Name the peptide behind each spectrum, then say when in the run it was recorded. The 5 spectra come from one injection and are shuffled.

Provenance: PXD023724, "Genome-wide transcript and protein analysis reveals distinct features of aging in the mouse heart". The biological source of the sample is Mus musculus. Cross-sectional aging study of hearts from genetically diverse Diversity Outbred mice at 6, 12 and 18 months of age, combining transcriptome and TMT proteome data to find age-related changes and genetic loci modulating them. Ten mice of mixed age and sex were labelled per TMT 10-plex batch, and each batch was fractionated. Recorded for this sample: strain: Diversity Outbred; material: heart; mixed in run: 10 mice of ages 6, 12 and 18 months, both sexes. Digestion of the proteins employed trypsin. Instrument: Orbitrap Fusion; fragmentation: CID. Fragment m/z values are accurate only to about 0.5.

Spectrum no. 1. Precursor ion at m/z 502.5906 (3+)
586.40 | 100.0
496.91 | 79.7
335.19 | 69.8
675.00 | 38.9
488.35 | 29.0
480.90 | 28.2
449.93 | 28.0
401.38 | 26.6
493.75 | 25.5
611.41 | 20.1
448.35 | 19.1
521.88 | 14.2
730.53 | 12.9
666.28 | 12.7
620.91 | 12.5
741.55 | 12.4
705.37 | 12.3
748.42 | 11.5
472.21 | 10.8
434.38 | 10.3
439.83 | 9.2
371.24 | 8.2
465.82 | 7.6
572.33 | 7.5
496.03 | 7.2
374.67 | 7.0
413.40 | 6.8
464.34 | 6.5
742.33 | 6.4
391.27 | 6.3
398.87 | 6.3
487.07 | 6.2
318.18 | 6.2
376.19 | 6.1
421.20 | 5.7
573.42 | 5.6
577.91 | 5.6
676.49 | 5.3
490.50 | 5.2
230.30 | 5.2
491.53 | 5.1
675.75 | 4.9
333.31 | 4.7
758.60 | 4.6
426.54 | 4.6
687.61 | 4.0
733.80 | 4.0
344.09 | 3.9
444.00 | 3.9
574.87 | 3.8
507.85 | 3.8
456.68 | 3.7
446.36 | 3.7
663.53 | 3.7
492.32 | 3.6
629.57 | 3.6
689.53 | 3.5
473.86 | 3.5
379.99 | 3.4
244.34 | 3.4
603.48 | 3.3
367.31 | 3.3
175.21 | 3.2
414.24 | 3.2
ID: (tmt)-RFGPAHFEC(cam)R
Conf.: high, 99%
Competing matches: nothing close
Peaks accounted for: y1 at 175.21 | y2 at 335.19 | y6-H2O(2+) at 401.38 | b6(2+) at 448.35 | y7-H2O(2+) at 449.93 | y3 at 464.34 | precursor-H2O(3+) at 496.91 | b7(2+) at 521.88 | b8(2+) at 586.40 | y4 at 611.41 | b9(2+) at 666.28 | b4 at 687.61 | y5 at 748.42 | b5 at 758.60
Elution time: 26.7 minutes

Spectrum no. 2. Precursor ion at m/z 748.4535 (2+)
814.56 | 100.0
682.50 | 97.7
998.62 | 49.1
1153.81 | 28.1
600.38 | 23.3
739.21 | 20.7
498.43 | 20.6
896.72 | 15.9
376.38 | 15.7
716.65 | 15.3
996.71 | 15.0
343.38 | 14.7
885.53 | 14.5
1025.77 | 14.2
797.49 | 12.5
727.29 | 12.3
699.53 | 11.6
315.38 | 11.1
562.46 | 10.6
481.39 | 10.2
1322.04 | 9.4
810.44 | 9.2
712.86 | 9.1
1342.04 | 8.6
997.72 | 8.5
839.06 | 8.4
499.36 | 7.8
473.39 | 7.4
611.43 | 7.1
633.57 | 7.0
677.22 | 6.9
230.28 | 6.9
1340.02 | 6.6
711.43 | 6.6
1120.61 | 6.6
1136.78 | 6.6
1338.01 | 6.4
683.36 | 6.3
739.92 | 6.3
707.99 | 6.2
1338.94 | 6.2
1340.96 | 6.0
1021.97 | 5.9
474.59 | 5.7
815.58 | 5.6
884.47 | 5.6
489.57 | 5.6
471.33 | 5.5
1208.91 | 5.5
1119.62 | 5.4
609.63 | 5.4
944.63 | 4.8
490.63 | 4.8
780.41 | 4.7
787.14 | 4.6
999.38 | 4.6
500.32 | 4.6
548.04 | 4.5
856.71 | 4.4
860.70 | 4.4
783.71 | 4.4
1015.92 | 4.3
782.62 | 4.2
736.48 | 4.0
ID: (tmt)-IQEVDALPILR
Conf.: high, 99%
Competing matches: nothing close
Peaks accounted for: a1 at 315.38 | b1 at 343.38 | b2 at 471.33 | y4-NH3 at 481.39 | y4 at 498.43 | y4 M+1 at 499.36 | b3 at 600.38 | y5 at 611.43 | y6 at 682.50 | y6 M+1 at 683.36 | b4 at 699.53 | y7 or b5-NH3 at 797.49 | b5 at 814.56 | b5 M+1 at 815.58 | b6 at 885.53 | y8 at 896.72 | b7 at 998.62 | y9 at 1025.77 | y10-NH3 at 1136.78 | y10 at 1153.81 | b9 at 1208.91 | b10 at 1322.04
Elution time: 131.6 minutes

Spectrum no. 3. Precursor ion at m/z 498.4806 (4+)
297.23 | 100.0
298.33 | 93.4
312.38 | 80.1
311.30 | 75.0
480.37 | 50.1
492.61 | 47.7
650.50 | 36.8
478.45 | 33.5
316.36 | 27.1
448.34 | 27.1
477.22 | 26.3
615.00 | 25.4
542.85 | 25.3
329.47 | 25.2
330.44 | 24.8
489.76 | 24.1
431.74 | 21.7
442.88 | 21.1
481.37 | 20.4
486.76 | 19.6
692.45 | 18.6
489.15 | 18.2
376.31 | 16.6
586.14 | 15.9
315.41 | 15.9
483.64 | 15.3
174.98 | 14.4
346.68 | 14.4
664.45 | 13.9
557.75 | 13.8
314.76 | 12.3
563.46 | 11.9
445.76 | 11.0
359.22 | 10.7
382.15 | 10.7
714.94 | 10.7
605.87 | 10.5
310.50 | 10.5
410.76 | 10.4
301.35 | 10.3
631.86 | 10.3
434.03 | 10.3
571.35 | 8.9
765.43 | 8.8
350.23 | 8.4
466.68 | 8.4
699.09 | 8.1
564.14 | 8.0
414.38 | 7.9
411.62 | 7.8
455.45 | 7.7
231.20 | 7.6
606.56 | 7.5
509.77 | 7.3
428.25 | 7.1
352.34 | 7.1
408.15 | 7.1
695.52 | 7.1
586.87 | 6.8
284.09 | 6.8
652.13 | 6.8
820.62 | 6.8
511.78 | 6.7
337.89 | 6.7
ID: (tmt)-M(ox)ADEAGSEAHREGETR
Conf.: high, 99%
Competing matches: nothing close
Peaks accounted for: y1 at 174.98 | y7(2+) at 442.88 | b2 at 448.34 | y8(2+) at 478.45 | y9(2+) at 542.85 | b3 at 563.46 | y10(2+) at 586.14 | y11(2+) at 615.00 | y12(2+) at 650.50 | y13(2+) at 714.94 | b12(2+) at 765.43 | b6 at 820.62
Elution time: 6.1 minutes

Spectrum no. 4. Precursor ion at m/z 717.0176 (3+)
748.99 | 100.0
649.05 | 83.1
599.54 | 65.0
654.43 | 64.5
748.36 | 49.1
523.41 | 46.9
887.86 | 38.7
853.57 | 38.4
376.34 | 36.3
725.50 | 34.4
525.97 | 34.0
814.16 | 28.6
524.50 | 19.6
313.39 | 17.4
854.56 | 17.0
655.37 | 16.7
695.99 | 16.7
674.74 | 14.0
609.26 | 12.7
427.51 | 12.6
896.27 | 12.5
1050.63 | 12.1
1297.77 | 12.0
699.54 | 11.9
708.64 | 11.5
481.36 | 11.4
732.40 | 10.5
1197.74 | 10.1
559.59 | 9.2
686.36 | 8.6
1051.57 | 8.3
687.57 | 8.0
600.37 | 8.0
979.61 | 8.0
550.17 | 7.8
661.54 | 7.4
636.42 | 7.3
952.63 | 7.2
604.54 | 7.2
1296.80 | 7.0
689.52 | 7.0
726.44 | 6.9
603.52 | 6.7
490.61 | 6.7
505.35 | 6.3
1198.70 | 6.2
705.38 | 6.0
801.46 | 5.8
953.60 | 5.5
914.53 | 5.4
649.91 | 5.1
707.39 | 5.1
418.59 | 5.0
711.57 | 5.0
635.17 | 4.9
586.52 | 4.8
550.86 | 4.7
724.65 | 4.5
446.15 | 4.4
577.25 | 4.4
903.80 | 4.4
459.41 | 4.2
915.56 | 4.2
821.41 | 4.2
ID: (tmt)-SC(cam)TNESAAFVQAMM(ox)K(tmt)
Conf.: high, 99%
Competing matches: nothing close
Peaks accounted for: y1 at 376.34 | y5(2+) at 427.51 | b2-H2O at 459.41 | b7-H2O(2+) at 481.36 | y2-H2O at 505.35 | y2 at 523.41 | y2 M+1 at 524.50 | b8(2+) at 525.97 | b9(2+) at 599.54 | y3-H2O at 636.42 | b10(2+) at 649.05 | y3 at 654.43 | y3 M+1 at 655.37 | y4-H2O at 707.39 | y4 at 725.50 | y4 M+1 at 726.44 | b12(2+) at 748.36 | b13(2+) at 814.16 | b5 at 821.41 | y5 at 853.57 | y5 M+1 at 854.56 | b14(2+) at 887.86 | y6 at 952.63 | y6 M+1 at 953.60 | b7 at 979.61 | b8 at 1050.63 | b8 M+1 at 1051.57 | b9 at 1197.74 | b9 M+1 at 1198.70 | b10 at 1296.80
Elution time: 84.3 minutes

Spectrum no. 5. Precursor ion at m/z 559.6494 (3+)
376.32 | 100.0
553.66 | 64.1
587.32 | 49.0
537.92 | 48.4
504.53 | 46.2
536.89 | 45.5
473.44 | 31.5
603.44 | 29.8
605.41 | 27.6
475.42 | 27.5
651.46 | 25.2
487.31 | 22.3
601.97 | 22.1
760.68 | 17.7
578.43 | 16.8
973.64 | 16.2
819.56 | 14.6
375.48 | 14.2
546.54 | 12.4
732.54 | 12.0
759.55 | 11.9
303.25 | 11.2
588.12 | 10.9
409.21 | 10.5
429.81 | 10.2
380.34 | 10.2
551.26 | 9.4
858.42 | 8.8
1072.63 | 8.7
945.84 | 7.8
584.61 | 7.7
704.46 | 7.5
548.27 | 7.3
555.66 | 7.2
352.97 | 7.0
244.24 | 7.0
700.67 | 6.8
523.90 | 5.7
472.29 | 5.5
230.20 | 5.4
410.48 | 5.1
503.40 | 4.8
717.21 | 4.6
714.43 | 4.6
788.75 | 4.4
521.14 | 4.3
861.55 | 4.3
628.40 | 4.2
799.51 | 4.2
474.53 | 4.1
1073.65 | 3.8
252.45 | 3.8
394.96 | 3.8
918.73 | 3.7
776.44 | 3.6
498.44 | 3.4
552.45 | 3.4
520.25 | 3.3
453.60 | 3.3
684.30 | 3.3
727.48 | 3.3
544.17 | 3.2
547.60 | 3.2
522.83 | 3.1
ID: (tmt)-LC(cam)QQVDVTQK(tmt)
Conf.: high, 99%
Competing matches: nothing close
Peaks accounted for: y3(2+) at 303.25 | y4(2+) at 352.97 | y1 at 376.32 | b4(2+) at 380.34 | y5(2+) at 410.48 | b5(2+) at 429.81 | a2 at 475.42 | b6(2+) or y2-NH3 at 487.31 | b2 at 503.40 | y2 at 504.53 | y7(2+) at 523.90 | b7(2+) at 536.89 | precursor-H2O(3+) at 553.66 | b8-H2O(2+) at 578.43 | b8(2+) at 587.32 | a3 at 603.44 | y3 at 605.41 | b9(2+) at 651.46 | y4 at 704.46 | b4 at 759.55 | y5 at 819.56 | b5 at 858.42 | y6 at 918.73 | b6 at 973.64 | b7 at 1072.63 | b7 M+1 at 1073.65
Elution time: 55.9 minutes